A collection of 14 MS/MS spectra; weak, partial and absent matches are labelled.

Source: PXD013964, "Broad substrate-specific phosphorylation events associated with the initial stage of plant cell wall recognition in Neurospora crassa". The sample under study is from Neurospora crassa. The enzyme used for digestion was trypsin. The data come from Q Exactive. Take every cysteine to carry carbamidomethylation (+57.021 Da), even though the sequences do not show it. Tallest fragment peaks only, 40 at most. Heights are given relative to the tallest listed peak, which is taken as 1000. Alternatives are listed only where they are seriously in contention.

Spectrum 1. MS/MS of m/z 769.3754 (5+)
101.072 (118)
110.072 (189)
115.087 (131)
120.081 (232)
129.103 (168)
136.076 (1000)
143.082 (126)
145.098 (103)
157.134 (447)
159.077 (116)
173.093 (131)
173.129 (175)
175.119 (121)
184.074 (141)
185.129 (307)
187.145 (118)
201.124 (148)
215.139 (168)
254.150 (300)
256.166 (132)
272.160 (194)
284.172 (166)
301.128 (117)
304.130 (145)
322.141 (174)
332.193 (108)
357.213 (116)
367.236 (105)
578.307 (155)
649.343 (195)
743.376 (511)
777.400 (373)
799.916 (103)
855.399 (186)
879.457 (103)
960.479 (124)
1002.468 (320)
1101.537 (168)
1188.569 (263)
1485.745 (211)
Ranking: {"AAITGYSAAVGYHAPTYSAAITATDNLSVFSASYYHK via the M+3 peak": 0.35, "AAITGYSAAVGYHAPTYSAAITATDN(+0.98)LSVFSASYYHK via the M+2 peak": 0.25}
Explained peaks (top candidate):
m/z 110.072: imm H
m/z 115.087: a2
m/z 120.081: imm F
m/z 129.103: y1-H2O
m/z 136.076: imm Y
m/z 143.082: b2
m/z 254.150: int. ITG-H2O
m/z 256.166: b3
m/z 272.160: int. ITG
m/z 284.172: y2
m/z 304.130: int. TGY-H2O
m/z 322.141: int. TGY
m/z 357.213: b4
m/z 855.399: y7
m/z 1002.468: y8
m/z 1101.537: y9
m/z 1188.569: y10

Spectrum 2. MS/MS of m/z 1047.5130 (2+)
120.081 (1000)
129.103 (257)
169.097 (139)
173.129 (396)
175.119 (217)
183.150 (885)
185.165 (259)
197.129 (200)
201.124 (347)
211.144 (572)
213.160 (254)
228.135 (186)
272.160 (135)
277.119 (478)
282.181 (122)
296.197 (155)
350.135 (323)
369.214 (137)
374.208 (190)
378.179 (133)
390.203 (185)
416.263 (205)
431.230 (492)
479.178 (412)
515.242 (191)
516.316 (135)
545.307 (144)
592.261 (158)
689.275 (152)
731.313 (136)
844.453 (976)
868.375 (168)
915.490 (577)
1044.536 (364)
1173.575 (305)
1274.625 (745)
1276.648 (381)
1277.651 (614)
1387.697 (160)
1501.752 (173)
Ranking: {"SDFELNITEEAPTTEQLR via the M+1 peak": 0.99}
Modifications: none
Monoisotopic mass: 2091.9960 Da
Backbone bonds with an ion: 12 of 17
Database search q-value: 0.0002
Organism: Neurospora crassa
Explained peaks:
m/z 120.081: imm F
m/z 169.097: int. AP
m/z 175.119: y1
m/z 228.135: int. LN
m/z 277.119: int. FE
m/z 350.135: b3
m/z 390.203: int. FEL
m/z 416.263: y3
m/z 479.178: b4
m/z 545.307: y4
m/z 592.261: b5
m/z 689.275: b6-NH3
m/z 844.453: y7
m/z 915.490: y8
m/z 1044.536: y9
m/z 1173.575: y10
m/z 1274.625: y11
m/z 1387.697: y12
m/z 1501.752: y13

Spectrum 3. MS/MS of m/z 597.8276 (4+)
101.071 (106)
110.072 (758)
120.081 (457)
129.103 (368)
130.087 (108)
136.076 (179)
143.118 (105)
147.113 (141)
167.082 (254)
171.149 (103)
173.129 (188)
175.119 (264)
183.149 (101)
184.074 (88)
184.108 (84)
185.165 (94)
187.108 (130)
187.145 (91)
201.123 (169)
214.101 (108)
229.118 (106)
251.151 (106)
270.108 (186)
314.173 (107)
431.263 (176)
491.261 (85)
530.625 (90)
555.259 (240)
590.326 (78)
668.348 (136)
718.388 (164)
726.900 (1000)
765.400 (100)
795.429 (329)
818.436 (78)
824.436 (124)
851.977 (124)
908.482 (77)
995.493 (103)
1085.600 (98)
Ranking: {"QMVVDILHPNRPNISKDE(+14.02)LR": 0.35}
Explained peaks:
m/z 101.071: a1
m/z 110.072: imm H
m/z 173.129: int. IS-CO
m/z 175.119: y1
m/z 201.123: int. IS
m/z 229.118: int. DI
m/z 251.151: int. LH
m/z 314.173: int. VVD
m/z 431.263: y3
m/z 530.625: y13+++
m/z 555.259: b5-H2O
m/z 668.348: b6-H2O
m/z 718.388: y12-NH3++
m/z 726.900: y12++
m/z 795.429: y13++
m/z 851.977: y14++
m/z 1085.600: y9

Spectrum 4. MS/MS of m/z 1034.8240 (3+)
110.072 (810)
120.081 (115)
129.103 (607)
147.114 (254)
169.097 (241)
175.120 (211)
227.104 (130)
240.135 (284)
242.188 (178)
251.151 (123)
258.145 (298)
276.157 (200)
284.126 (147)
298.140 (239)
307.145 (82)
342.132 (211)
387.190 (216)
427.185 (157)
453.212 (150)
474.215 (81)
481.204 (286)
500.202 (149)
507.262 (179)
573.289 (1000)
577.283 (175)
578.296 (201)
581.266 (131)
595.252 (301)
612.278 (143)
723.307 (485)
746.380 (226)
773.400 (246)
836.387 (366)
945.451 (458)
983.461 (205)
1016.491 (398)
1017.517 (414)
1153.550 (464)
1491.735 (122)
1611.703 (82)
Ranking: {"DDLHNQIFQTGPEDPAAVHAGDSLPAEEK via the M+1 peak": 0.85, "DDLHNQIFQ(+0.98)TGPEDPAAVHAGDSLPAEEK": 0.05}
Modifications: none
Monoisotopic mass: 3100.4374 Da
Backbone bonds with an ion: 13 of 28
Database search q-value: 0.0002
Organism: Neurospora crassa
Explained peaks (top candidate):
m/z 110.072: imm H
m/z 120.081: imm F
m/z 129.103: y1-H2O
m/z 147.114: y1
m/z 169.097: int. PA
m/z 227.104: int. PE
m/z 240.135: int. PAA
m/z 251.151: int. LH
m/z 258.145: y2-H2O
m/z 276.157: y2
m/z 284.126: int. GPE
m/z 298.140: int. PAE
m/z 342.132: int. PED
m/z 387.190: y3-H2O
m/z 427.185: int. PAEE
m/z 453.212: a4
m/z 481.204: b4
m/z 573.289: y5
m/z 577.283: y11++
m/z 595.252: b5
m/z 723.307: b6
m/z 746.380: y15++
m/z 773.400: y7
m/z 836.387: b7
m/z 945.451: y9
m/z 983.461: b8
m/z 1016.491: y10
m/z 1153.550: y11
m/z 1491.735: y15

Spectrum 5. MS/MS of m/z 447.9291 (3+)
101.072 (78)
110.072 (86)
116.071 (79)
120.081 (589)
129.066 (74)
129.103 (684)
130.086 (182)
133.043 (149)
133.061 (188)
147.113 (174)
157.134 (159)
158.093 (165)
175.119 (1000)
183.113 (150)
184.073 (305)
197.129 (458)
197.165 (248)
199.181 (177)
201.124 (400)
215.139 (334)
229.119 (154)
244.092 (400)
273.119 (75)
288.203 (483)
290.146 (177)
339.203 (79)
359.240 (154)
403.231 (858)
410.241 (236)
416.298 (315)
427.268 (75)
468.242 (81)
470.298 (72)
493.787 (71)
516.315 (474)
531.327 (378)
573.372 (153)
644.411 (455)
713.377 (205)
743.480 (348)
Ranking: {"ELIDQVLDK(+14.02)VR": 0.65, "DLKLENLLLDR": 0.20, "ELIDQVLD(+14.02)KVR": 0.05}
Explained peaks (top candidate):
m/z 101.072: imm Q
m/z 158.093: y1-NH3
m/z 175.119: y1
m/z 215.139: a2
m/z 416.298: y3
m/z 427.268: y7-H2O++
m/z 470.298: int. VLDK(+14.02)
m/z 493.787: y8++
m/z 531.327: y4
m/z 644.411: y5
m/z 743.480: y6

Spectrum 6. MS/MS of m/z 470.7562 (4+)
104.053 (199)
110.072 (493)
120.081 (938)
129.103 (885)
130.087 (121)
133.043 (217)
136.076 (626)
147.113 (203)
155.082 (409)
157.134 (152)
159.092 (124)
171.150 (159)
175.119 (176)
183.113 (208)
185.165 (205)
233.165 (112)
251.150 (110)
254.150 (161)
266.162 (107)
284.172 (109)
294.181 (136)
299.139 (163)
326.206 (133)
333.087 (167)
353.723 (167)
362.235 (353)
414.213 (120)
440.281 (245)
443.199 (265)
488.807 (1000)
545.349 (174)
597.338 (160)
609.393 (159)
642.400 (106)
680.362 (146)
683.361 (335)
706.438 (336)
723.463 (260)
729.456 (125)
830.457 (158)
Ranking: {"CGDCGIKLPGVPALR(+14.02)PR": 0.35}
Explained peaks:
m/z 133.043: a1
m/z 175.119: y1
m/z 254.150: int. PGV
m/z 326.206: y9+++
m/z 333.087: b3
m/z 353.723: y6-NH3++
m/z 362.235: y6++
m/z 440.281: y8++
m/z 488.807: y9++
m/z 545.349: y10++
m/z 609.393: y11++
m/z 706.438: y6-NH3
m/z 723.463: y6

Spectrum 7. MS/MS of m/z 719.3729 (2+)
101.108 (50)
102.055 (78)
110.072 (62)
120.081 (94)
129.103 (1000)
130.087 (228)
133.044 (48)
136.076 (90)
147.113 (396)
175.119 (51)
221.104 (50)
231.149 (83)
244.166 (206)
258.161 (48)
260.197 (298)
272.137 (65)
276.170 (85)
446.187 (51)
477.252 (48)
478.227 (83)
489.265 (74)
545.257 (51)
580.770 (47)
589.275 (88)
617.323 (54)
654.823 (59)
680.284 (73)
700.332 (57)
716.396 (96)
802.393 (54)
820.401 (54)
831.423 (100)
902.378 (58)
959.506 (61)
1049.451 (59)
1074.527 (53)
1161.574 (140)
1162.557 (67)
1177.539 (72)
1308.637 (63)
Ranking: {"KFSDKDVQNDIK via the M+1 peak": 0.99}
Modifications: none
Monoisotopic mass: 1435.7307 Da
Backbone bonds with an ion: 10 of 11
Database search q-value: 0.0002
Organism: Neurospora crassa
Explained peaks:
m/z 101.108: a1
m/z 120.081: imm F
m/z 129.103: y1-H2O
m/z 130.087: y1-NH3
m/z 147.113: y1
m/z 258.161: b2-H2O
m/z 260.197: y2
m/z 276.170: b2
m/z 446.187: int. SDKD
m/z 478.227: b4
m/z 489.265: y4
m/z 580.770: b10-NH3++
m/z 589.275: b10++
m/z 617.323: y5
m/z 654.823: y11++
m/z 716.396: y6
m/z 831.423: y7
m/z 959.506: y8
m/z 1074.527: y9
m/z 1161.574: y10
m/z 1177.539: b10
m/z 1308.637: y11

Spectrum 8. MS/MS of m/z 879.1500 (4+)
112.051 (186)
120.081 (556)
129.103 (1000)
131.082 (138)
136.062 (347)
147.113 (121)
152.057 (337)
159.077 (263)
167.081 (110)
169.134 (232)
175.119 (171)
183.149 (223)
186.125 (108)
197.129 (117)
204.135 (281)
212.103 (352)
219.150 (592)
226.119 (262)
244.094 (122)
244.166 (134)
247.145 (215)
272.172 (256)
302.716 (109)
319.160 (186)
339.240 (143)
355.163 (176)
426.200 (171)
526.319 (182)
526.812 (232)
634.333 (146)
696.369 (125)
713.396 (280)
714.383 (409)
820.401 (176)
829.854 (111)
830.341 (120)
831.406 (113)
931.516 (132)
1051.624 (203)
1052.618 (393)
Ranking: {"ASATDSANESESAAAKPQEAS(+79.97)T(+79.97)PVPIKPQAVN(+0.98)GK via the M+1 peak": 0.60}
Explained peaks:
m/z 129.103: y1-H2O
m/z 131.082: a2
m/z 147.113: y1
m/z 159.077: b2
m/z 186.125: y2-H2O
m/z 204.135: y2
m/z 212.103: b3-H2O
m/z 319.160: y3
m/z 339.240: int. PIK
m/z 355.163: int. PQE
m/z 426.200: int. PQEA
m/z 526.812: y10++
m/z 714.383: y7
m/z 1052.618: y10

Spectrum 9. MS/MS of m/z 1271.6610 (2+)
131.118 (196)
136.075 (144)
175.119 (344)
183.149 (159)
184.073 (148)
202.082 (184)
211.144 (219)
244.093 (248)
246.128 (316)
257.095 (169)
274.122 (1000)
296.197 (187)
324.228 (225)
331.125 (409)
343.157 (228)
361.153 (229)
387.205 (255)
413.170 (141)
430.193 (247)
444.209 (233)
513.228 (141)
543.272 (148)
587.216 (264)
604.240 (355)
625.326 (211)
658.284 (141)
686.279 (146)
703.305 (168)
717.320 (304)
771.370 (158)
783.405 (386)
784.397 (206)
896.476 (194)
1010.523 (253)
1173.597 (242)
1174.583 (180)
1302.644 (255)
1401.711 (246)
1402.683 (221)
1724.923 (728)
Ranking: {"ICLSNEVPLLVEYNISASSYLR via the M+2 peak": 0.99}
Modifications: only the fixed ones
Monoisotopic mass: 2539.2992 Da
Backbone bonds with an ion: 12 of 21
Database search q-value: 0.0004
Organism: Neurospora crassa
Explained peaks:
m/z 136.075: imm Y
m/z 175.119: y1
m/z 183.149: int. PL-CO
m/z 184.073: int. SN-H2O
m/z 202.082: int. SN
m/z 211.144: int. PL
m/z 244.093: int. NE
m/z 246.128: a2
m/z 274.122: b2
m/z 324.228: int. PLL
m/z 331.125: int. SNE
m/z 361.153: int. CLS
m/z 387.205: b3
m/z 430.193: int. SNEV
m/z 444.209: int. LSNE
m/z 625.326: y5
m/z 717.320: b6
m/z 783.405: y7
m/z 896.476: y8
m/z 1010.523: y9
m/z 1173.597: y10
m/z 1302.644: y11
m/z 1401.711: y12
m/z 1724.923: y15

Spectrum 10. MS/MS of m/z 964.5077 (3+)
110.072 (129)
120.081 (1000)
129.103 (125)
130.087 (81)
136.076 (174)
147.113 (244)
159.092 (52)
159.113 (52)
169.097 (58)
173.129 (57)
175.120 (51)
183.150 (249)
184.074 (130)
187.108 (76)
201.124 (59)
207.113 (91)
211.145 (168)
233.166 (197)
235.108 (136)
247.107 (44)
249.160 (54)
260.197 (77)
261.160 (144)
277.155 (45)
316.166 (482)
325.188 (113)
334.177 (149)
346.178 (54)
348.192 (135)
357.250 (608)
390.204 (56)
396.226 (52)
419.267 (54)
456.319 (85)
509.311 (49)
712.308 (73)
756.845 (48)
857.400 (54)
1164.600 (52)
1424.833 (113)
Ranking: {"VSFLYTVATMESHPESFPINALVPIK via the M+1 peak": 0.90}
Modifications: none
Monoisotopic mass: 2889.4987 Da
Backbone bonds with an ion: 6 of 25
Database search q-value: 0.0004
Organism: Neurospora crassa
Explained peaks:
m/z 110.072: imm H
m/z 120.081: imm F
m/z 129.103: y1-H2O
m/z 130.087: y1-NH3
m/z 136.076: imm Y
m/z 147.113: y1
m/z 159.113: a2
m/z 169.097: b2-H2O
m/z 173.129: int. TV-CO
m/z 183.150: int. PI-CO
m/z 187.108: b2
m/z 201.124: int. TV
m/z 207.113: int. SF-CO
m/z 211.145: int. PI
m/z 233.166: int. FL-CO
m/z 235.108: int. SF
m/z 249.160: int. LY-CO
m/z 260.197: y2
m/z 261.160: int. FL
m/z 277.155: int. LY
m/z 316.166: b3-H2O
m/z 325.188: int. PIN
m/z 334.177: b3
m/z 348.192: int. SFL
m/z 357.250: y3
m/z 396.226: int. PINA
m/z 456.319: y4
m/z 509.311: int. PINAL

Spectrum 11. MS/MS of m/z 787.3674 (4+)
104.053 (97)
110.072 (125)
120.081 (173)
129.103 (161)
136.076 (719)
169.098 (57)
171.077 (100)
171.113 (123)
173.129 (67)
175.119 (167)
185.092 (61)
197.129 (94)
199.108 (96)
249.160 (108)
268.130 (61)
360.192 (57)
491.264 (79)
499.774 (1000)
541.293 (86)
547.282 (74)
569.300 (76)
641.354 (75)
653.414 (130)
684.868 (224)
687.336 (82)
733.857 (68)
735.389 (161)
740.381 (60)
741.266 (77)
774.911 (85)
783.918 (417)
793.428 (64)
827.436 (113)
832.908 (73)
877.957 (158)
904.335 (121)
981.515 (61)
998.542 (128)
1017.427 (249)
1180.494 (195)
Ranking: {"MNGDHWYLYITSPTSSLT(+79.97)PPRTPTSSR via the M+1 peak": 0.85, "MNGDHWYLYITSPTSS(+79.97)LTPPRTPTSSR via the M+1 peak": 0.10}
Modifications: phosphorylation on T18
Monoisotopic mass: 3144.4376 Da
Backbone bonds with an ion: 8 of 26
Organism: Neurospora crassa
Explained peaks (top candidate):
m/z 104.053: imm M
m/z 110.072: imm H
m/z 136.076: imm Y
m/z 171.113: int. PT-CO
m/z 175.119: y1
m/z 185.092: int. SP
m/z 199.108: int. PT
m/z 491.264: y9-NH3++
m/z 499.774: y9++
m/z 541.293: y10-H3PO4++
m/z 547.282: y5
m/z 641.354: y12-H3PO4++
m/z 684.868: y13-H3PO4++
m/z 733.857: y13++
m/z 735.389: y14-H3PO4++
m/z 783.918: y15-H3PO4++
m/z 827.436: y16-H3PO4++
m/z 832.908: y15++
m/z 877.957: y17-H3PO4++
m/z 904.335: b7
m/z 981.515: y9-NH3
m/z 998.542: y9
m/z 1017.427: b8
m/z 1180.494: b9

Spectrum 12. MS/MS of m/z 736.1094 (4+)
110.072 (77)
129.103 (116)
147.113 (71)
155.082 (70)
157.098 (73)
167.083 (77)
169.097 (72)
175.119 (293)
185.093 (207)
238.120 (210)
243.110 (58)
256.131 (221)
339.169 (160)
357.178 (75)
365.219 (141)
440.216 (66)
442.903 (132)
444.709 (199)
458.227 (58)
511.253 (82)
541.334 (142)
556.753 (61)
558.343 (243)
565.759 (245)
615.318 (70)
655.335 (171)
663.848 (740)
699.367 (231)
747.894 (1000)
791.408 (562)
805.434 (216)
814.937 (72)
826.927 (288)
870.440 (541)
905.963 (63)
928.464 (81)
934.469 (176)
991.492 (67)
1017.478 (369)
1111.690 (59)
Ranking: {"PSATTASTNGANGASASPAPGNLSANDNIRR via the M+1 peak": 0.95}
Modifications: none
Monoisotopic mass: 2939.4082 Da
Backbone bonds with an ion: 16 of 30
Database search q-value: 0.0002
Organism: Neurospora crassa
Explained peaks:
m/z 155.082: int. PG
m/z 157.098: a2
m/z 167.083: b2-H2O
m/z 169.097: int. PA
m/z 175.119: y1
m/z 185.093: b2
m/z 238.120: b3-H2O
m/z 243.110: int. NGA
m/z 256.131: b3
m/z 339.169: b4-H2O
m/z 357.178: b4
m/z 440.216: b5-H2O
m/z 442.903: y12+++
m/z 458.227: b5
m/z 511.253: b6-H2O
m/z 558.343: y4
m/z 615.318: y11++
m/z 655.335: y12-NH3++
m/z 663.848: y12++
m/z 699.367: y13++
m/z 747.894: y14++
m/z 791.408: y15++
m/z 826.927: y16++
m/z 870.440: y17++
m/z 905.963: y18++
m/z 928.464: y8-NH3
m/z 934.469: y19++
m/z 991.492: y20++

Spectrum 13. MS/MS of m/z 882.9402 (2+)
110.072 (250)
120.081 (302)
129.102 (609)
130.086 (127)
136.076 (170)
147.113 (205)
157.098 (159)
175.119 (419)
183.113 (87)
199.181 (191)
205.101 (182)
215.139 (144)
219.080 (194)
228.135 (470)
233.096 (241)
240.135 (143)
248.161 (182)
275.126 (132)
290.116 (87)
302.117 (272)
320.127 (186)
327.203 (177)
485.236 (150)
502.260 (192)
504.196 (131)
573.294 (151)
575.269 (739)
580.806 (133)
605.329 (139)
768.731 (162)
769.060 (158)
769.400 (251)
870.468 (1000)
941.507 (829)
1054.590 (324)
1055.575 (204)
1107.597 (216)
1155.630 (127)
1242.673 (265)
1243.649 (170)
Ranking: {"TMSMASTIAPSIAPTER via the M+1 peak": 0.99}
Modifications: none
Monoisotopic mass: 1762.8594 Da
Backbone bonds with an ion: 10 of 16
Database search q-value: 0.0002
Organism: Neurospora crassa
Explained peaks:
m/z 175.119: y1
m/z 205.101: a2
m/z 215.139: int. TI
m/z 219.080: int. MS
m/z 233.096: b2
m/z 290.116: int. SMA
m/z 302.117: b3-H2O
m/z 320.127: b3
m/z 485.236: y4-NH3
m/z 502.260: y4
m/z 504.196: b5-H2O
m/z 573.294: y5
m/z 870.468: y8
m/z 941.507: y9
m/z 1054.590: y10
m/z 1155.630: y11
m/z 1242.673: y12

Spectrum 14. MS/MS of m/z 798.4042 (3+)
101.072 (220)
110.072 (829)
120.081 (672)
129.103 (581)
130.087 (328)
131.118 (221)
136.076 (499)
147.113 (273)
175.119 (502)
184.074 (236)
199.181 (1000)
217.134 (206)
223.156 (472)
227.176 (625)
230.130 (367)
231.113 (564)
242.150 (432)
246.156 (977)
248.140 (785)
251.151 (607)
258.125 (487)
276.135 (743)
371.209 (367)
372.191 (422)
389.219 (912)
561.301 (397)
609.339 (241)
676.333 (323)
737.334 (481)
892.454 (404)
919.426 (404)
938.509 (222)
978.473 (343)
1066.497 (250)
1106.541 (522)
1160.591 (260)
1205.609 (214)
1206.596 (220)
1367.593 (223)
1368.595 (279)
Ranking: {"HLMQFSDKPFPEDSLIFPSR via the M+2 peak": 0.40}
Explained peaks:
m/z 101.072: imm Q
m/z 110.072: imm H
m/z 120.081: imm F
m/z 175.119: y1
m/z 223.156: a2
m/z 251.151: b2
m/z 1066.497: b9-H2O
m/z 1160.591: y10